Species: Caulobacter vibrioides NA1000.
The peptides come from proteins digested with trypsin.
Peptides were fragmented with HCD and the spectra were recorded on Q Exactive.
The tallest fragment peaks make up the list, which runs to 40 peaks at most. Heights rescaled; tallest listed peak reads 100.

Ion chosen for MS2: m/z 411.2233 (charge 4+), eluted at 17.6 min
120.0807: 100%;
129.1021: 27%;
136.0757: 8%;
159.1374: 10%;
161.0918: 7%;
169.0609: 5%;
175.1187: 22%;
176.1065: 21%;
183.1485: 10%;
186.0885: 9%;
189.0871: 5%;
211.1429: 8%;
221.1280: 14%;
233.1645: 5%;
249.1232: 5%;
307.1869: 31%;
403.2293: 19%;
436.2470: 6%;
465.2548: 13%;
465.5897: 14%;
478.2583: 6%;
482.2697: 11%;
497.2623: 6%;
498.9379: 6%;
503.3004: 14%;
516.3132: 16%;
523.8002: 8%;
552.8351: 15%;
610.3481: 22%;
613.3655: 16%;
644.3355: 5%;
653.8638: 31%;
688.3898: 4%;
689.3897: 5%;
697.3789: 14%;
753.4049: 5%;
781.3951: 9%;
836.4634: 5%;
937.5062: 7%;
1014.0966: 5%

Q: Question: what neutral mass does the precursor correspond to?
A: M = (m/z − 1.00728) × 4 = 1640.864 Da.

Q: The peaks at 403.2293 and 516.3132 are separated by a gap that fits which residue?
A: Between the peaks lies a gap of 113.0839, matching leucine or isoleucine (L/I), for which the residue mass is 113.0841.

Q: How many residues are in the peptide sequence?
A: A total of 14 residues.

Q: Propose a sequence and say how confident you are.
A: FTSSDVVRHPLVER
Est. probability: 0.99

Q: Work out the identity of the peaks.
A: 120.0807 (imm F), 307.1869 (y(5)++), 653.8638 (y(11)++), 610.3481 (y(10)++), 175.1187 (y(1)), 403.2293 (y(3)), 613.3655 (y(5)), 516.3132 (y(4)), 552.8351 (y(9)++), 465.5897 (y(12)+++ isotope), 503.3004 (y(8)++), 221.1280 (a(2)), 697.3789 (y(12)++), 465.2548 (y(12)+++), 183.1485 (PL-CO internal), 211.1429 (PL internal), 161.0918 (TS-CO internal), 498.9379 (y(13)+++), 436.2470 (y(11)+++), 249.1232 (b(2)), 189.0871 (TS internal)

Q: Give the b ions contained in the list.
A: b2.

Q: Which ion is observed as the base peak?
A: Peak m/z 120.0807 -> imm F: the immonium ion of phenylalanine.